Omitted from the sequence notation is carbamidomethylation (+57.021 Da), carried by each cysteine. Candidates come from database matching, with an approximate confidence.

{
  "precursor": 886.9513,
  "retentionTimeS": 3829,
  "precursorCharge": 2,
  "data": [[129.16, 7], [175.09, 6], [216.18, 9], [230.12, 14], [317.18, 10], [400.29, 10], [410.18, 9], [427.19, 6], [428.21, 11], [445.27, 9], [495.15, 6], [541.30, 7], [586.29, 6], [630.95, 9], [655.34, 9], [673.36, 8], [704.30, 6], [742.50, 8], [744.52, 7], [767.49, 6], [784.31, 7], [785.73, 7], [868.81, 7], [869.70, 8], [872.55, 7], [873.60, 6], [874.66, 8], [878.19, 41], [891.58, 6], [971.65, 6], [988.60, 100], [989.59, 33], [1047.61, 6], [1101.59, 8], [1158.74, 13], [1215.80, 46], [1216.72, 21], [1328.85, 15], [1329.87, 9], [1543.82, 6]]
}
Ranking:
  QTSQLGGLPFASGEGPAR (confident)
Chemical formula: C76H121N23O26 | Calculated monoisotopic mass: 1771.8853 Da | Precursor mass error: +1.5 ppm | Cleavages seen: 13 of 17 | Organism: Toxoplasma gondii | Neutral mass: 1771.888 Da
What each peak is:
175.09: y(1) +R
400.29: y(4) +GPA
586.29: y(6) +GE
673.36: y(7) +S
744.52: y(8) +A
891.58: y(9) +F
988.60: y(10) +P
495.15: y(10)²⁺
1101.59: y(11) +L
1158.74: y(12) +G
1215.80: y(13) +G
1328.85: y(14) +L
1543.82: y(16) +SQ
230.12: b(2) +QT
317.18: b(3) +S
445.27: b(4) +Q
971.65: y(10)-NH3
427.19: b(4)-H2O
428.21: b(4)-NH3
541.30: b(5)-NH3
767.49: b(8)-H2O
655.34: b(7)-NH3 or y(7)-H2O
878.19: parent-H2O²⁺
989.59: y(10) 13C
1216.72: y(13) 13C
1329.87: y(14) 13C

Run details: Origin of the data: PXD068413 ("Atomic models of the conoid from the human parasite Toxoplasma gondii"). Sample: Toxoplasma gondii. The proteins were cleaved with trypsin. Spectra were acquired on Orbitrap Eclipse. Fragment m/z values are accurate only to about 0.5.